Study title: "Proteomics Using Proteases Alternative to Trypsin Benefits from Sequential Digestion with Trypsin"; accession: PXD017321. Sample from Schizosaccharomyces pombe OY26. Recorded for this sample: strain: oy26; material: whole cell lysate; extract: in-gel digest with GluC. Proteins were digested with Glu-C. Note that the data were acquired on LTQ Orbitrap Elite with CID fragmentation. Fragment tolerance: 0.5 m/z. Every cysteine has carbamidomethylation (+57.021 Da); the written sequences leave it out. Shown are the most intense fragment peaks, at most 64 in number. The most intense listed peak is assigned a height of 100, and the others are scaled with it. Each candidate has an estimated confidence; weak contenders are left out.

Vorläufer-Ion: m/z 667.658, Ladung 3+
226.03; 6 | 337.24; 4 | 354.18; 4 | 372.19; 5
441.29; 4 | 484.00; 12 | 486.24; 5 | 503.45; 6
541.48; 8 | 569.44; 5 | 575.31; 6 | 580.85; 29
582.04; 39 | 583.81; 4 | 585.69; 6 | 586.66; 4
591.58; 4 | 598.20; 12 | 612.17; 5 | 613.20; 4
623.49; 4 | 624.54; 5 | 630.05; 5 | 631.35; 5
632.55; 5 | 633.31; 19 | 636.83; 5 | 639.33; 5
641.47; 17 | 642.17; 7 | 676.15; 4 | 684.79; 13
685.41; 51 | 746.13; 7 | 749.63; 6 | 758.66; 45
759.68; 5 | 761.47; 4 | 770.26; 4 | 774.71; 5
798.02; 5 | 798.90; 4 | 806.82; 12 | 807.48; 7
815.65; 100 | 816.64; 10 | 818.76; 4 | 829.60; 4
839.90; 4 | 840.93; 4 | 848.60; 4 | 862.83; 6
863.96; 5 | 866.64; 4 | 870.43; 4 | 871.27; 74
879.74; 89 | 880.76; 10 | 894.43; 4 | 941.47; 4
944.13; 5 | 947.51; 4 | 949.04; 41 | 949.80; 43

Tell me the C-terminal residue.
Glutamate (E)

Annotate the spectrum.
503.45 -> y4, 631.35 -> y5, 484.00 -> y8++, 541.48 -> y9++, 598.20 -> y10++, 641.47 -> y11++, 684.79 -> y12++, 758.66 -> y13++, 815.65 -> y14++, 879.74 -> y15++, 944.13 -> y16++, 372.19 -> b3, 486.24 -> b4, 633.31 -> b5, 807.48 -> b7, 580.85 -> b15+++ or y15-H2O+++, 806.82 -> y14-H2O++ or y14-NH3++

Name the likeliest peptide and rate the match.
NEQNFSSLDTSFKKLNE (near certain, 99%)

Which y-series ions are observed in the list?
y4, y5, y8, y9, y10, y11, y12, y13, y14, y15 and y16.

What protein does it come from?
Sporulation-specific protein 15 (spo15, Q10411), residues 600 to 616.

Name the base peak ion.
The identity of the m/z 815.65 peak is y14++: the last 14 residues (NFSSLDTSFKKLNE), charge 2+.

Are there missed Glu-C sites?
1; cleavage was missed after E2.